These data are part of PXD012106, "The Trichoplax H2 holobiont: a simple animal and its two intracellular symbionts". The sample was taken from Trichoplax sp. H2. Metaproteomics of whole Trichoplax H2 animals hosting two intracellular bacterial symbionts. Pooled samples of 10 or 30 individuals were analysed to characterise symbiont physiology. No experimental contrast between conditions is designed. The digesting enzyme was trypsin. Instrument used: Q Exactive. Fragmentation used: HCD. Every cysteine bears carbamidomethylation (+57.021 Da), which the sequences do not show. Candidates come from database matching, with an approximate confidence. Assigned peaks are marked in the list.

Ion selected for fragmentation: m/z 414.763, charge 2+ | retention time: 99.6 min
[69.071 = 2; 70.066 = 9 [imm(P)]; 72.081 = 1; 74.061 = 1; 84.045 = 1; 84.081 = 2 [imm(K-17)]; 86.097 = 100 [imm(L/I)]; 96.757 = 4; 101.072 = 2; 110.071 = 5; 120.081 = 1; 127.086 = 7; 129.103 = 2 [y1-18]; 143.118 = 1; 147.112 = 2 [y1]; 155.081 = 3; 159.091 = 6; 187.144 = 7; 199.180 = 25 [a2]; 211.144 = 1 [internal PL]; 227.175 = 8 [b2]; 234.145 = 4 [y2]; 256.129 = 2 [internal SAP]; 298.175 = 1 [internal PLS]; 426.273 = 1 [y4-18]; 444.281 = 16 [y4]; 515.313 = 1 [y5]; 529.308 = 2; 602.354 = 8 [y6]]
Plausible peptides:
1) ILSAPLSK 99%
PTMs: none
Monoisotopic mass: 827.5117 Da
Matched intensity: 81%
Cleavages seen: 5 of 7
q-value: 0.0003
From protein: KOW domain-containing protein (TRIADDRAFT_63355, B3S343)
Position in protein: 29-36
Precursor neutral mass: 827.511 Da
Order taken from the database: P5-L6